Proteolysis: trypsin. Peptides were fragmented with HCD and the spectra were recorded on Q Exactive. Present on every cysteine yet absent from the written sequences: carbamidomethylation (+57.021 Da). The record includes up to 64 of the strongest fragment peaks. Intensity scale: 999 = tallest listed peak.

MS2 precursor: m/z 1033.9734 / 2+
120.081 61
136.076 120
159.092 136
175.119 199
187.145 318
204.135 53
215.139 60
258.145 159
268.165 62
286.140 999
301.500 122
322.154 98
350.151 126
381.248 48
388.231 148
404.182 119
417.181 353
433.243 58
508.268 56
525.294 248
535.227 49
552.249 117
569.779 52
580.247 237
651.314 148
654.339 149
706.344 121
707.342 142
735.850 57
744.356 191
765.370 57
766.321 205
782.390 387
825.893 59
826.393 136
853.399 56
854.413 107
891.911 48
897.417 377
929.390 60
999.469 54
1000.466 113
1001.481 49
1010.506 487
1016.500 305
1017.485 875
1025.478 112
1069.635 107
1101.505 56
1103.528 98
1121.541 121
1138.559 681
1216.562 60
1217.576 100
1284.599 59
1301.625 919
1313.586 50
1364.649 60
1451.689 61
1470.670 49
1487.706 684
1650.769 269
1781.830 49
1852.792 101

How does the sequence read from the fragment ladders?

The precursor has m/z 1033.9734 and charge 2+, which gives a neutral mass of 2065.932 Da.

y series | from C-terminus | start H2O + H+ (19.018):
y1 175.119: +156.101 = R
y3 388.231: +213.112 = maybe G + R, or N + V; order not shown
y4 525.294: +137.063 = H
y5 654.339: +129.045 = E
y6 782.390: +128.051 = Q
y7 897.417: +115.027 = D
y8 1010.506: +113.089 = L/I
y9 1138.559: +128.053 = Q
y10 1301.625: +163.066 = Y
y11 1487.706: +186.081 = W
y12 1650.769: +163.063 = Y
Gap from the last y ion to MH+: 416.17 = unidentified residues

Stepping through the b ions from the N-terminus, beginning from a proton (1.007):
b ion 286.140: +285.133 = maybe E + R, or V + W; order not shown
b ion 417.181: +131.041 = M
b ion 580.247: +163.066 = Y
b ion 766.321: +186.074 = W
b ion 929.390: +163.069 = Y

Together the steps give (285.133 Da)MYWYQLDQEH(213.112 Da)R, with each open stretch written as its mass. L = Leu or Ile.

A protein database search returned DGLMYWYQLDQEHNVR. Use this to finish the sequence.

285.133 = DGL (calculated 285.132)
213.112 = NV (calculated 213.111)
Calculated mass 2065.932 Da; observed 2065.932 Da.

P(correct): 0.99
Annotated peaks: {"136.076": "Y immonium", "159.092": "W immonium", "175.119": "y1", "258.145": "a3", "286.140": "b3", "322.154": "int. YW-CO", "350.151": "int. YW", "388.231": "y3", "417.181": "b4", "508.268": "y4-NH3", "525.294": "y4", "552.249": "a5", "569.779": "y9^2", "580.247": "b5", "651.314": "y10^2", "654.339": "y5", "735.850": "y11-NH3^2", "744.356": "y11^2", "765.370": "y6-NH3", "766.321": "b6", "782.390": "y6", "825.893": "y12^2", "897.417": "y7", "929.390": "b7", "1010.506": "y8", "1025.478": "precursor-NH3^2", "1121.541": "y9-NH3", "1138.559": "y9", "1284.599": "y10-NH3", "1301.625": "y10", "1470.670": "y11-NH3", "1487.706": "y11", "1650.769": "y12", "1781.830": "y13"}